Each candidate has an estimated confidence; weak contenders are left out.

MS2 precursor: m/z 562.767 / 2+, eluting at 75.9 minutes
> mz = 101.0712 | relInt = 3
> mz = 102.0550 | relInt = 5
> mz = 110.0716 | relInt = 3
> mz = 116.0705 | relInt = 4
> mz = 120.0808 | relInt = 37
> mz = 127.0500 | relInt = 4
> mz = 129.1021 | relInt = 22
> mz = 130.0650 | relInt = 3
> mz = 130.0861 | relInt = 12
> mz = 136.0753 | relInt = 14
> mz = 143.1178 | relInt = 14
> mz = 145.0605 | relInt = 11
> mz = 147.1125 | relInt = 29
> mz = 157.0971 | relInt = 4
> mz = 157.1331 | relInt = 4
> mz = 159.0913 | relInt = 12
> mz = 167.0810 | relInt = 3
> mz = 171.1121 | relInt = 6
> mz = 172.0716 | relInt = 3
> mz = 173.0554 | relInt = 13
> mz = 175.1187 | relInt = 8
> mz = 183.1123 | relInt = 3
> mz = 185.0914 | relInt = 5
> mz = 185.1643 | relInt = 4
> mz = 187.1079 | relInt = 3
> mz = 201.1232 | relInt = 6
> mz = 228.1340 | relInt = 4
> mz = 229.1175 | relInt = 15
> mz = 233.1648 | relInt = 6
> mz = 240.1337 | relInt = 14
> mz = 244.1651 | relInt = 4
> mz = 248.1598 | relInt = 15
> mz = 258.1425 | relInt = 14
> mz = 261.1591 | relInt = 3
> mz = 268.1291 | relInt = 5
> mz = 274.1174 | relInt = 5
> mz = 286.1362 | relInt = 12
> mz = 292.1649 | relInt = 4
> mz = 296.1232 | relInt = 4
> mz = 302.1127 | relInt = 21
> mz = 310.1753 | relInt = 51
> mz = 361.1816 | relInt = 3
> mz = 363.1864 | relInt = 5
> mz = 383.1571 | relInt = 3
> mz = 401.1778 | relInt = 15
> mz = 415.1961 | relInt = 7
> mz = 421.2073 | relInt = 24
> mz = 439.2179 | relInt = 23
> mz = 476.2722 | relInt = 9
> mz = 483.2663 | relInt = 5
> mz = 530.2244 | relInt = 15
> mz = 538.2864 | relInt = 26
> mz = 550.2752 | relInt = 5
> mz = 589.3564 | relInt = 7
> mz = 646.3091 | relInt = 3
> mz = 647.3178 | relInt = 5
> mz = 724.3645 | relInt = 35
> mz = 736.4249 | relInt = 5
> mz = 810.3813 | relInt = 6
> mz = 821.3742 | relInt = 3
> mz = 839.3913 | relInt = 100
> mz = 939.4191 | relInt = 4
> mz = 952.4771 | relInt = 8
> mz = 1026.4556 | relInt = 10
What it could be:
1. DGIDWVEYK 99%
PTMs: none
Formula: C52H73N11O17
Explained intensity: 72%
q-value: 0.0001
Species: Marchantia polymorpha
Precursor neutral mass: 1123.519 Da
Ions assigned:
102.0550 E immonium
129.1021 y(1)-H2O
130.0861 y(1)-NH3
136.0753 Y immonium
143.1178 internal GI-CO
145.0605 a(2)
147.1125 y(1)
159.0913 W immonium
171.1121 internal GI
173.0554 b(2)
201.1232 internal ID-CO
229.1175 internal ID
258.1425 a(3)
268.1291 b(3)-H2O
274.1174 internal DW-CO
286.1362 b(3)
292.1649 y(2)-H2O
302.1127 internal DW
310.1753 y(2)
383.1571 b(4)-H2O
401.1778 internal DWV
415.1961 internal IDW
421.2073 y(3)-H2O
439.2179 y(3)
530.2244 internal DWVE
538.2864 y(4)
724.3645 y(5)
821.3742 y(6)-H2O
839.3913 y(6)
952.4771 y(7)

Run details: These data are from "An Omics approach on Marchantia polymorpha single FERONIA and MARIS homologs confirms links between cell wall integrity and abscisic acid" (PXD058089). The biological source of the sample is Marchantia polymorpha. Recorded for this sample: run type: fraction series; material: thallus with rhizoids; pooled conditions: Tak-1, Tak-2, Mpfer-1, Mpmri-1; extract: strong cation exchange fractionation; fraction: SCX fraction 7. Cleavage enzyme: trypsin. Spectra were recorded on Q Exactive Plus using HCD fragmentation.